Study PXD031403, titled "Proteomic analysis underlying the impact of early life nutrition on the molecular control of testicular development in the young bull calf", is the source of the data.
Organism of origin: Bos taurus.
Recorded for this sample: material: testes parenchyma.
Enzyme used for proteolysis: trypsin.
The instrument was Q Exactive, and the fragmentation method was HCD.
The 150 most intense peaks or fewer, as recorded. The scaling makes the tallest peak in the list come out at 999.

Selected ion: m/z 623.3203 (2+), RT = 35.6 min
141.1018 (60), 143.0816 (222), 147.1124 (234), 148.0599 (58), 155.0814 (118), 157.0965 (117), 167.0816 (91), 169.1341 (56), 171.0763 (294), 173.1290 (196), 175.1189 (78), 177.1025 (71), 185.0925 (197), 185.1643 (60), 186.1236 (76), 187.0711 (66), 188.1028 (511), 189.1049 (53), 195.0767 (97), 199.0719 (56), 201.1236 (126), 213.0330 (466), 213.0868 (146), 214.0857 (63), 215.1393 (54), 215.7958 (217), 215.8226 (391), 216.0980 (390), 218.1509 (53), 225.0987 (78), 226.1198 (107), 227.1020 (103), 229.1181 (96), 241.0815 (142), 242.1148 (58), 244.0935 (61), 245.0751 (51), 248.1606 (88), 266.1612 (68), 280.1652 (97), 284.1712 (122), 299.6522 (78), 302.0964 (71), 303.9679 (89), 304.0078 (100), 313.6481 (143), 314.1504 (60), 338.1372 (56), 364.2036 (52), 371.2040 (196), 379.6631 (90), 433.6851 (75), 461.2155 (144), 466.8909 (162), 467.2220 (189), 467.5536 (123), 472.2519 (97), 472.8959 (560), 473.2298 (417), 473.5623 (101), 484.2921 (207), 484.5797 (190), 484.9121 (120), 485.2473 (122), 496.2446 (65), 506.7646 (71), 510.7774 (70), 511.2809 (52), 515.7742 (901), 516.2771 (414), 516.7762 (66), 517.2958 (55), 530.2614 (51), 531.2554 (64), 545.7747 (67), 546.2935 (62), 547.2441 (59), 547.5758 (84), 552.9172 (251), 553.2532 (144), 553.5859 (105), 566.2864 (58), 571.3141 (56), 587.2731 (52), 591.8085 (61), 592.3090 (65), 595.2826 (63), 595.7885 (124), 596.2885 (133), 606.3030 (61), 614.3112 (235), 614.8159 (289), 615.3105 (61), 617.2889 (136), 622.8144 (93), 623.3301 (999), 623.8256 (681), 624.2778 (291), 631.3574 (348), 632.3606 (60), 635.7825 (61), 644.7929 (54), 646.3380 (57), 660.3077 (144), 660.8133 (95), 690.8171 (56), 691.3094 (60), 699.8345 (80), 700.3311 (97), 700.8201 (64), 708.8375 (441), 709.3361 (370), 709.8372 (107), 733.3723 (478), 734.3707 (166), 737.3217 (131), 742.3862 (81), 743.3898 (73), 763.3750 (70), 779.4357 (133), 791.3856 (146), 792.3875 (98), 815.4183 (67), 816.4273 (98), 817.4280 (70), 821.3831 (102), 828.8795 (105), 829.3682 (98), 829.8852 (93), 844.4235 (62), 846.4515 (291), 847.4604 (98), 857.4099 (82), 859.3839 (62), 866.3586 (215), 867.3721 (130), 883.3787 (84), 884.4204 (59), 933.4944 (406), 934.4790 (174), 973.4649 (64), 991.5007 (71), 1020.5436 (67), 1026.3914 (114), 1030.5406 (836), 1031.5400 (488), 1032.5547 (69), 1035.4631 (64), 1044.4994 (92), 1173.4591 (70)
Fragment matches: {"147.1124": "y1", "188.1028": "a2", "189.1049": "a2 13C", "199.0719": "b2-NH3", "216.0980": "b2", "496.2446": "b5-NH3", "506.7646": "y9-H2O 2+", "515.7742": "y9 2+", "516.2771": "y9 2+ 13C", "516.7762": "y9 2+ 13C2", "517.2958": "y4", "614.3112": "precursor-H2O 2+", "614.8159": "precursor-H2O 2+ 13C", "646.3380": "y5", "733.3723": "y6", "734.3707": "y6 13C", "846.4515": "y7", "847.4604": "y7 13C", "933.4944": "y8", "1030.5406": "y9", "1031.5400": "y9 13C"}
Peptide call: NTPSISEEQIK
How sure: almost certain
Other candidates: -
Matched intensity: 27% | Bonds covered: 7 of 10 | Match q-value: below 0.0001